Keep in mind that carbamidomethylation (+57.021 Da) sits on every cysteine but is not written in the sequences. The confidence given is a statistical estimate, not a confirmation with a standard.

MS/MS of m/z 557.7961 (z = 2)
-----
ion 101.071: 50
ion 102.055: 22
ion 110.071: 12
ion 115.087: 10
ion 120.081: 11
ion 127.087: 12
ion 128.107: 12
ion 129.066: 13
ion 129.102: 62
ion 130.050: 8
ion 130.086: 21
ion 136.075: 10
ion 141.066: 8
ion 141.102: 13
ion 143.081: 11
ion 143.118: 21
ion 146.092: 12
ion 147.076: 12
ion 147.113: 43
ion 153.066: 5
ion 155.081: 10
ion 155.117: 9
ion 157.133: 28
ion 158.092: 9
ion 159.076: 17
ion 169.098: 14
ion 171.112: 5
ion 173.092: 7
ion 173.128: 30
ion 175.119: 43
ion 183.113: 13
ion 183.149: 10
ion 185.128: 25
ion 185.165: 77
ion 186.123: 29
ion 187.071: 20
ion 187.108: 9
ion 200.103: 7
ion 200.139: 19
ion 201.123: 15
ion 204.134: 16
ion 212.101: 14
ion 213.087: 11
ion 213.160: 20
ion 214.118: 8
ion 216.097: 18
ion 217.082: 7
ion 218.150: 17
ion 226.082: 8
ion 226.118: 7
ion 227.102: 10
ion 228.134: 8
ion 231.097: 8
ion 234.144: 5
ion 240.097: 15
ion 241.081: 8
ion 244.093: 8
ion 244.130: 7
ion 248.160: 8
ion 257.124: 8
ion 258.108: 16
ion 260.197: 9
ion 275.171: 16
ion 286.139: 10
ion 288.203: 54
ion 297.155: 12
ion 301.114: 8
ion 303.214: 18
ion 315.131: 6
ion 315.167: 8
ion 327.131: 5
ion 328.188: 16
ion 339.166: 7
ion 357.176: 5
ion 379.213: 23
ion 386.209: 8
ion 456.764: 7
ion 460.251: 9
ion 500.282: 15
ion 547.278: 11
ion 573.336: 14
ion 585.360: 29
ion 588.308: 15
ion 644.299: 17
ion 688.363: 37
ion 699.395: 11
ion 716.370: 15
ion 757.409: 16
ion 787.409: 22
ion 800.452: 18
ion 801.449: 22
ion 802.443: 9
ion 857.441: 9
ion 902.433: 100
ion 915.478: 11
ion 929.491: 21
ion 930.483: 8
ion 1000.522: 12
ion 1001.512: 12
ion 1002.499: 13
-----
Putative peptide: LVDAQQGDLR
Estimated confidence: 99%
Other contenders: -
Modified residues: none; Mass error: -0.2 ppm; Share of listed intensity explained: 27%; Bond coverage: 7 of 9; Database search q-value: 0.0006; Source protein: Uncharacterized protein (D9Q98_006370, A0A9D4YV91); Neutral mass: 1113.578 Da
Assignments: 101.071 (Q immonium) | 158.092 (y_1-NH3) | 175.119 (y_1) | 185.165 (a_2) | 213.160 (b_2) | 286.139 (internal VDA) | 288.203 (y_2) | 301.114 (internal QGD) | 315.131 (internal DAQ) | 328.188 (b_3) | 460.251 (y_4) | 588.308 (y_5) | 716.370 (y_6) | 787.409 (y_7) | 902.433 (y_8)

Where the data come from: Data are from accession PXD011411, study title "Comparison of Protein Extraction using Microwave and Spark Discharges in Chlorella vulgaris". Species: Chlorella vulgaris. The study compares protein extraction from the green alga Chlorella vulgaris by classical microwave treatment and by a self-developed spark discharge (plasma), and looks at protein modifications to judge which method is gentler. Proteins were recovered from the supernatant and the pellet, processed either directly after treatment or after 2 h incubation on ice. Sample details: material: whole cells; treatment: spark discharge; extract: pellet; time: directly processed. The proteins were cleaved with trypsin. Mass spectrometer: Q Exactive. Fragmentation method: HCD.